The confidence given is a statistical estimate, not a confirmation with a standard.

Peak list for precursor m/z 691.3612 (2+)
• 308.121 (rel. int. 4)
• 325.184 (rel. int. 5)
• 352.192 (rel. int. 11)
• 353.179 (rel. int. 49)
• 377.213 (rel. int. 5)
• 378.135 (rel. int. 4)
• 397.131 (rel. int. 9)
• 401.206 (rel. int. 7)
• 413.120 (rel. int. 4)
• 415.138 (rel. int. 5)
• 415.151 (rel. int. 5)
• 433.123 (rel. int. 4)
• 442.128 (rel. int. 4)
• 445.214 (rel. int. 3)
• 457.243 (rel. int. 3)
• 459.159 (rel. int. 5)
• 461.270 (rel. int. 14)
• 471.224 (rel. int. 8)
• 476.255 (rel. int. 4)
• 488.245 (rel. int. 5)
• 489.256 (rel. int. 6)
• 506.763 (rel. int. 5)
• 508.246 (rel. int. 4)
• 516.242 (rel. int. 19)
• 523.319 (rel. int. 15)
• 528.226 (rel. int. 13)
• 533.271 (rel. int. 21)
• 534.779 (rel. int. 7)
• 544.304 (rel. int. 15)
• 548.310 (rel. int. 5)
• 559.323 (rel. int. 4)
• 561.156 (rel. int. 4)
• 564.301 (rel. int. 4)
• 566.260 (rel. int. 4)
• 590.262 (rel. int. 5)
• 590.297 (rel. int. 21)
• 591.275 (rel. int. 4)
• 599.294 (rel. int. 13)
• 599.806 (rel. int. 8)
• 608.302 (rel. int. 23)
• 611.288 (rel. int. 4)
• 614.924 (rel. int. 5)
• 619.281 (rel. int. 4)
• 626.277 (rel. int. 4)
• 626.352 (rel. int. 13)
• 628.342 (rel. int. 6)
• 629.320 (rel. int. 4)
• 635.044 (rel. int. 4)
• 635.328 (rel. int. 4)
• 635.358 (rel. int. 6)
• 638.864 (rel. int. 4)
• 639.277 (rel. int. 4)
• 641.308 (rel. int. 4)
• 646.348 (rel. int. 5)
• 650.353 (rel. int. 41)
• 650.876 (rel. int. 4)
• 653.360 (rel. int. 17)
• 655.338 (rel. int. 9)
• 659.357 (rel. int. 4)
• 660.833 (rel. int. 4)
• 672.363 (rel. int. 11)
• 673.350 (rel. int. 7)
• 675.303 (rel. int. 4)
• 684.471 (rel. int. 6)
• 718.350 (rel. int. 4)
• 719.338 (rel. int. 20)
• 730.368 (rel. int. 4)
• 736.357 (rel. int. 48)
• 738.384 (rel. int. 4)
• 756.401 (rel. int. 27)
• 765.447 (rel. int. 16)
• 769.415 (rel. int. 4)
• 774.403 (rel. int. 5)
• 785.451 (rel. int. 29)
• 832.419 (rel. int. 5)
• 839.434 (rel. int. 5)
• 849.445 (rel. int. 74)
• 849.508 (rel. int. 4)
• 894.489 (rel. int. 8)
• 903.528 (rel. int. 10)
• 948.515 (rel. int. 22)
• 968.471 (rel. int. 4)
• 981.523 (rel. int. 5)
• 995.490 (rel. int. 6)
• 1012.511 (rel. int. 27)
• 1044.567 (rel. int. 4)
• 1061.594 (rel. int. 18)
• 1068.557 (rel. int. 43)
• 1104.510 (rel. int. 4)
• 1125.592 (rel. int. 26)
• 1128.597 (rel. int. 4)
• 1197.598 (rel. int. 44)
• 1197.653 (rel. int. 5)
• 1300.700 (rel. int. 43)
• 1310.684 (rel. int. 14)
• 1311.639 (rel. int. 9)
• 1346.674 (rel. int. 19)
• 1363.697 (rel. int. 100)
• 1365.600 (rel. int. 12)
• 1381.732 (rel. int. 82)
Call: QQLYLQM[Oxidation]NSLK (prob. 99%)
Monoisotopic mass: 1380.7071 Da; Bonds covered: 6 of 10; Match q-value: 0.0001
Assignments: b3-H2O at 352.192 | b3-NH3 at 353.179 | y4 at 461.270 | y8 2+ at 506.763 | b4-NH3 at 516.242 | b4 at 533.271 | y5-CH4SO at 544.304 | y5-H2O at 590.297 | y5-NH3 at 591.275 | y5 at 608.302 | b5-H2O at 628.342 | b5-NH3 at 629.320 | b5 at 646.348 | p-CH4SO 2+ at 659.357 | y6-CH4SO at 672.363 | y6-H2O at 718.350 | y6-NH3 at 719.338 | y6 at 736.357 | b6-H2O at 756.401 | b6 at 774.403 | y7-CH4SO at 785.451 | y7-NH3 at 832.419 | y7 at 849.445 | y8-CH4SO at 948.515 | y8-NH3 at 995.490 | y8 at 1012.511 | y9-CH4SO at 1061.594 | b9-H2O at 1104.510 | y9 at 1125.592

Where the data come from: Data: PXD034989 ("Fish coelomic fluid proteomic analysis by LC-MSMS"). The digest was prepared with trypsin. The mass spectrometer used for acquisition was timsTOF Pro.